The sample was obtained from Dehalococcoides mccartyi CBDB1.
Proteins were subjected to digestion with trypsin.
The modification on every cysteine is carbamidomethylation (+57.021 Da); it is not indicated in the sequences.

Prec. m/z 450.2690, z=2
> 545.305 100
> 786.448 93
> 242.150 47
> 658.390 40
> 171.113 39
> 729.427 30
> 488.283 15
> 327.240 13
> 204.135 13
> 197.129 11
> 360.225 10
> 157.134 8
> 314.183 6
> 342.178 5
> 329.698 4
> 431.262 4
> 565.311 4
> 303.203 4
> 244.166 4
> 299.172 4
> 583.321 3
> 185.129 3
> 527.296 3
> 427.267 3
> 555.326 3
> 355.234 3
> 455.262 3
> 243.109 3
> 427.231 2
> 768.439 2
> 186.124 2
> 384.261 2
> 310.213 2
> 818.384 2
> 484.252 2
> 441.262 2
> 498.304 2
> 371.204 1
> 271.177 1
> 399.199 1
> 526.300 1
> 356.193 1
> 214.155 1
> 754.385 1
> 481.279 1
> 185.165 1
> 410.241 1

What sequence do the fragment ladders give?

The precursor at m/z 450.2690, charge 2+, has a neutral mass of 898.523 Da.

y ions, from the C-terminus, starting at water plus a proton (19.018):
y2 204.135: +185.117 = perhaps G + K (order unknown)
y3 303.203: +99.068 = V
y4 360.225: +57.022 = G
y5 431.262: +71.037 = A
y6 488.283: +57.021 = G
y7 545.305: +57.022 = G
y8 658.390: +113.085 = L/I
y9 729.427: +71.037 = A
y10 786.448: +57.021 = G
From the end of the y ladder to the whole peptide (MH+): 113.08 = L/I

b ladder as read from the N-terminus, with a proton (1.007) as the base:
b2 171.113: +170.106 = perhaps A + V, or G + L/I (order unknown)
b3 242.150: +71.037 = A
b4 355.234: +113.084 = L/I

Reading, N- to C-terminus: LGALGGAGV[gap 185.117] (unresolved stretches are given as masses). L is written for L/I.

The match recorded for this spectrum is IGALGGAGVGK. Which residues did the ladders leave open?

185.117: GK, 185.116 by calculation
Its calculated mass is 898.524 Da, and the precursor gives 898.523.

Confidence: 0.99
Matched peaks:
| m/z | ion |
|---|---|
| 545.31 | y7 |
| 786.45 | y10 |
| 242.15 | b3 |
| 658.39 | y8 |
| 171.11 | b2 |
| 729.43 | y9 |
| 488.28 | y6 |
| 327.24 | a4 |
| 204.14 | y2 |
| 360.23 | y4 |
| 157.13 | int AL-CO |
| 329.70 | y8^2 |
| 431.26 | y5 |
| 303.20 | y3 |
| 299.17 | int GALG |
| 185.13 | int AL |
| 355.23 | b4 |
| 243.11 | int GGAG |
| 186.12 | y2-H2O |
| 441.26 | prec-H2O^2 |
| 214.16 | a3 |